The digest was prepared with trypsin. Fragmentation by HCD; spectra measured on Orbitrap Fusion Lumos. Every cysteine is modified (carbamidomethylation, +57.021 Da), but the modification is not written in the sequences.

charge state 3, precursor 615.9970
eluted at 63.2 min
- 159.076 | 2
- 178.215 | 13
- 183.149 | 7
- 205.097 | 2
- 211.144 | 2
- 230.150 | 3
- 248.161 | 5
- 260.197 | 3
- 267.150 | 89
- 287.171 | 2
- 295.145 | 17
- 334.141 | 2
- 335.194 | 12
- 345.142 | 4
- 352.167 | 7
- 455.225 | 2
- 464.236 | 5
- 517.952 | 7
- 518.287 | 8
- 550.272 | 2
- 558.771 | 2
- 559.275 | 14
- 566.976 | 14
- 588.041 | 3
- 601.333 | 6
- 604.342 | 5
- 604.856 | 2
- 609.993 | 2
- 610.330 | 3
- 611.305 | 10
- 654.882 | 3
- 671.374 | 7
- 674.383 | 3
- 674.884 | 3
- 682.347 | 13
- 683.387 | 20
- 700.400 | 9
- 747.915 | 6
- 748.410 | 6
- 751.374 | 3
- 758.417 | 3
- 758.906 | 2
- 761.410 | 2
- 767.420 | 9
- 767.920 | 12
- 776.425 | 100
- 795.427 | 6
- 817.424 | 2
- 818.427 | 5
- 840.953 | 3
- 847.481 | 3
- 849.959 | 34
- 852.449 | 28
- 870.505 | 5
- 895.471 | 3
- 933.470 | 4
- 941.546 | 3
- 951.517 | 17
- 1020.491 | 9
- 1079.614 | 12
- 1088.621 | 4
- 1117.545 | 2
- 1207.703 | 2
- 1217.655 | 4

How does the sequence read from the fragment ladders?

The neutral mass of the precursor (m/z 615.9970, 3+) is 1844.969 Da.

Take water plus a proton (19.018) as the start and read the y series from the C-terminus:
y2 248.161: +229.143 = a gap, perhaps K + T
y3 335.194: +87.033 = S
y4 464.236: +129.042 = E
y5 611.305: +147.069 = F
y6 682.347: +71.042 = A
y7 795.427: +113.080 = L/I
y8 852.449: +57.022 = G
y9 951.517: +99.068 = V
y10 1079.614: +128.097 = K
y11 1207.703: +128.089 = K
Last y ion to whole peptide (MH+): 638.27 = a gap, not read here

b fragments, read from the N-terminus, starting with one proton (1.007):
b2 295.145: +294.138 = possibly F + F
b3 352.167: +57.022 = G
b(n) 895.471: +543.304 = a gap, not read here

From b 352.167, y 1207.703 and the neutral mass: 287.11 = a gap, perhaps T + W

What the steps support is <294.138>G<287.11>KKVGLAFES<229.143>; they leave the rest open. L stands for leucine or isoleucine, which have the same mass.

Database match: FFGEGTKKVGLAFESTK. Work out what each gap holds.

The gap of 294.138 is FF, calculated 294.137.
The gap of 287.11 is EGT, calculated 287.112.
The gap of 229.143 is TK, calculated 229.143.
Whole peptide: calculated 1844.967 Da, measured 1844.969.

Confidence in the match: firm
Annotation:
- y15(2+), 776.43
- a2, 267.15
- y16(2+), 849.96
- y8, 852.45
- y13(2+), 683.39
- y9, 951.52
- b2, 295.15
- y16(3+), 566.98
- y6, 682.35
- y10, 1079.61
- y3, 335.19
- y15-H2O(2+)+i, 767.92
- y5, 611.31
- y15-H2O(2+), 767.42
- y15(3+)+i, 518.29
- y15(3+), 517.95
- b3, 352.17
- y14(2+)+i, 748.41
- y14(2+), 747.92
- y7, 795.43
- y4, 464.24
- y2, 248.16
- internal-GEGT, 345.14
- y2-H2O, 230.15
- y13-NH3(2+), 674.88
- precursor-H2O(3+)+i, 610.33
- y16-H2O(2+), 840.95
- y13-H2O(2+), 674.38
- b8, 895.47
- y12(2+), 654.88
- y11, 1207.70
- internal-FG, 205.10
- internal-FGE, 334.14
- precursor-H2O(3+), 609.99
- internal-GTK, 287.17
- internal-GT, 159.08